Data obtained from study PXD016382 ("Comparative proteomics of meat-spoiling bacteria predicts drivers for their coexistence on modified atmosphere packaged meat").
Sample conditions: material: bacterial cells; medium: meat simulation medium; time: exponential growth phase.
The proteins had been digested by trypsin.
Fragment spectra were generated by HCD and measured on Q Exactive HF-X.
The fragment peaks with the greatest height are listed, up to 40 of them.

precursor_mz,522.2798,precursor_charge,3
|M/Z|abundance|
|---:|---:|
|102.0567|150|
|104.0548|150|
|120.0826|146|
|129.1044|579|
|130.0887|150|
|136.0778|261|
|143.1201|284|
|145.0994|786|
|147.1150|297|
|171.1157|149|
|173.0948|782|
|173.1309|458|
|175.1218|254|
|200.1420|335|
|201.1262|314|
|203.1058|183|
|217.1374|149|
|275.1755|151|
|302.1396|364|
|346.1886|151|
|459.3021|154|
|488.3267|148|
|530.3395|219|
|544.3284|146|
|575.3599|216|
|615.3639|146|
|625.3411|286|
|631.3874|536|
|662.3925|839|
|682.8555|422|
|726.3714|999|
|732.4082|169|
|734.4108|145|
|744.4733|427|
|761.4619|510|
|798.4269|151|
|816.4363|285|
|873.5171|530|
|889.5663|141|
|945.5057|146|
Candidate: LSDMNDKVSSTVIR
Chance of being right: 0.99
Mods: none
Chemical formula: C64H113N19O24S
Monoisotopic mass: 1563.7927 Da
Precursor mass error: +15.9 ppm
Intensity explained: 37%
Cleavages seen: 9 of 13
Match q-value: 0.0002
Interpreted peaks:
104.05 imm. M
173.13 a2
175.12 y1
201.13 b2
488.33 y4
575.36 y5
625.34 y11²⁺
662.39 y6
682.86 y12²⁺
726.37 y13²⁺
761.46 y7
889.57 y8